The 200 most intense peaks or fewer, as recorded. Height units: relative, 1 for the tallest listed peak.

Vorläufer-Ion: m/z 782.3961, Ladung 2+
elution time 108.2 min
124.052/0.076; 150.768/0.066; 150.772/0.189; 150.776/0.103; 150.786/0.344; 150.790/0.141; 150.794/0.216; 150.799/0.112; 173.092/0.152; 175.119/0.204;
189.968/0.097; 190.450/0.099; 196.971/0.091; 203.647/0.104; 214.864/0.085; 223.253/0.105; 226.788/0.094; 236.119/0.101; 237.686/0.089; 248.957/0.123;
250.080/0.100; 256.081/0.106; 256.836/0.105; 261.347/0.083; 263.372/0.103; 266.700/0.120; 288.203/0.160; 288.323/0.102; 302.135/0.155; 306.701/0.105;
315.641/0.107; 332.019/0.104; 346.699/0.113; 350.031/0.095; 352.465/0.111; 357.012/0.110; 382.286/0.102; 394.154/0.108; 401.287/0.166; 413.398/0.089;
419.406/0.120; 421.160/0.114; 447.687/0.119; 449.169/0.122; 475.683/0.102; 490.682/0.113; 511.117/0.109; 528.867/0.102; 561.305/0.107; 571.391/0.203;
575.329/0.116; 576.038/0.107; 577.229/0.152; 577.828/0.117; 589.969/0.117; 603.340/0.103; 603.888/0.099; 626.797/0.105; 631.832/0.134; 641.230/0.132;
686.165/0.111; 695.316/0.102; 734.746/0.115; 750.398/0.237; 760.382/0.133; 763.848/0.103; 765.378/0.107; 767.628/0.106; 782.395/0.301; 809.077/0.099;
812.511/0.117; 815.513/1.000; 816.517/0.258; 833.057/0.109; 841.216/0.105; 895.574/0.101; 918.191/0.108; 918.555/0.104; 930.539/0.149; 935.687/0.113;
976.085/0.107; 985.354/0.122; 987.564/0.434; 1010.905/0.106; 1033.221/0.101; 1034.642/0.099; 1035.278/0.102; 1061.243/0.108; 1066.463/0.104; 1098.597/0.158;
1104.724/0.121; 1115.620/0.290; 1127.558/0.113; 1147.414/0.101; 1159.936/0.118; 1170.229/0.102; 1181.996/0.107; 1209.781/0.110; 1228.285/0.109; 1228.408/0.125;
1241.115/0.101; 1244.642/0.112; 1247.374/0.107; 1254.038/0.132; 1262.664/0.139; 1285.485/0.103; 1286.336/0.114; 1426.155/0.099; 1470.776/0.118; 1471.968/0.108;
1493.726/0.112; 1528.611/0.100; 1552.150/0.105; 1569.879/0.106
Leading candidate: TAEM[+15.9949]QGDPFGLLLR
Match probability: 99%
Modifications: oxidation on M4; Elemental formula: C68H110N18O22S; Error: +0.9 ppm; Matched intensity: 30%; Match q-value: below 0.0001; Source protein: ATP-dependent Clp protease proteolytic subunit (CHLRE_12g500950v5, A8IJ60); Protein's organism: Chlamydomonas reinhardtii; Precursor neutral mass: 1562.778 Da
Assignments:
| m/z | ion |
|---|---|
| 175.119 | y1+ |
| 288.203 | y2+ |
| 401.287 | y3+ |
| 571.391 | y5+ |
| 815.513 | y7+ |
| 930.539 | y8+ |
| 987.564 | y9+ |
| 1115.620 | y10+ |
| 1262.664 | y11+ |
| 631.832 | y11++ |
| 173.092 | b2+ |
| 302.135 | b3+ |
| 449.169 | b4+ |
| 577.229 | b5+ |
| 1098.597 | y10-NH3+ |
| 1244.642 | y11-H2O+ |
| 750.398 | precursor-CH4SO++ |
| 782.395 | precursor++ |
| 816.517 | y7+ isotope |

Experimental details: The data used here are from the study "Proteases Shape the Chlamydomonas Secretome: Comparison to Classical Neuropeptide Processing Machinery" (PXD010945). Sample from Chlamydomonas reinhardtii. The sample: material: soluble secretome of mating gametes; extract: SDS-PAGE gel slice, tryptic digest. The digestion used trypsin. The data come from Orbitrap Fusion.